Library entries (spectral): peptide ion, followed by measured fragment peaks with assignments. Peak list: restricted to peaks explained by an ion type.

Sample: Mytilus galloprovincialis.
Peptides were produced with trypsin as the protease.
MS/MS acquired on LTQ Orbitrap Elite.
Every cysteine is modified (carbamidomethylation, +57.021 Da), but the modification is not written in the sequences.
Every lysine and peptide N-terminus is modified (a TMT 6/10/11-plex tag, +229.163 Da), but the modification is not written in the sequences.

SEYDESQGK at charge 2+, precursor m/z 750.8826
230.171	999 whole tag
289.209	152 a1
317.202	173 b1
376.278	167 y1
418.251	149 a2
446.247	274 b2
561.359	135 y3
581.316	142 a3
609.312	140 b3
648.390	280 y4
724.337	628 b4
777.435	365 y5
825.383	196 a5
853.378	259 b5
892.458	192 y6
1040.480	213 a7
1055.524	195 y7
1068.465	324 b7
1125.495	159 b8
Assignment confidence: 99%

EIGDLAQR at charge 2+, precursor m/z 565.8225
101.070	69 Imm-Q
112.087	42 Imm-R-NH3
158.093	100 y1-NH3
175.119	419 y1
230.170	309 whole tag
286.139	53 internal-IGD
286.150	73 y2-NH3
331.218	115 a1
359.213	222 b1
472.297	53 b2
487.299	425 y4
644.344	999 b4
659.347	118 y6
729.431	50 a5
757.429	346 b5
772.431	196 y7
828.465	266 b6
Assignment confidence: 98%

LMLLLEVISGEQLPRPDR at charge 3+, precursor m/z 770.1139
102.055	78 Imm-E
175.119	358 y1
230.171	288 whole tag
315.260	110 a1
343.255	198 b1
358.218	94 internal-MLL
387.199	101 y3
474.296	322 b2
587.381	581 b3
623.329	147 y5-NH3
672.471	137 a4
700.465	999 b4
813.548	481 b5
864.467	82 y7-NH3
942.592	843 b6
1041.655	366 b7
1050.535	136 y9-NH3
1067.559	85 y9
1136.582	83 y10-H2O
1137.568	489 y10-NH3
1154.594	78 y10
1154.741	119 b8
1250.643	226 y11-NH3
1349.717	127 y12-NH3
1591.840	120 y14-NH3
Assignment confidence: 99%

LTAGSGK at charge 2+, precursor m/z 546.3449
230.170	999 whole tag
315.259	202 a1
343.253	230 b1
376.276	98 y1
433.297	215 y2
444.303	158 b2
520.330	74 y3
631.397	76 a5
648.386	191 y5
659.392	87 b5
716.411	104 b6
749.436	435 y6
Assignment confidence: 90%

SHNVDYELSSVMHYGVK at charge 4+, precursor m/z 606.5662
102.054	56 Imm-E
110.071	727 Imm-H
136.076	348 Imm-Y
230.170	467 whole tag
251.103	98 internal-DY-CO
265.119	63 internal-YE-CO
269.108	82 internal-MH
273.135	80 internal-HY-CO
279.099	99 internal-DY
284.657	92 b3++
289.208	37 a1
293.114	91 internal-YE
301.130	32 internal-HY
317.203	175 b1
376.275	480 y1
408.142	96 internal-DYE
426.268	99 a2
454.261	812 b2
475.347	114 y2
532.365	739 y3
540.308	45 a3
568.303	284 b3
695.429	999 y4
782.401	449 b5
832.489	377 y5
963.529	184 y6
1074.503	110 b7
Assignment confidence: 99%

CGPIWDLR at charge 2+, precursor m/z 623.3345
158.092	39 y1-NH3
175.119	330 y1
230.170	318 whole tag
268.164	32 internal-GPI
271.176	103 y2-NH3
288.203	999 y2
362.206	155 a1
390.200	115 b1
419.227	28 a2
447.221	202 b2
544.274	25 b3
629.362	287 a4
657.358	250 b4
799.444	45 y6
815.439	43 a5
843.438	28 b5
856.463	137 y7
958.464	502 b6
Assignment confidence: 99%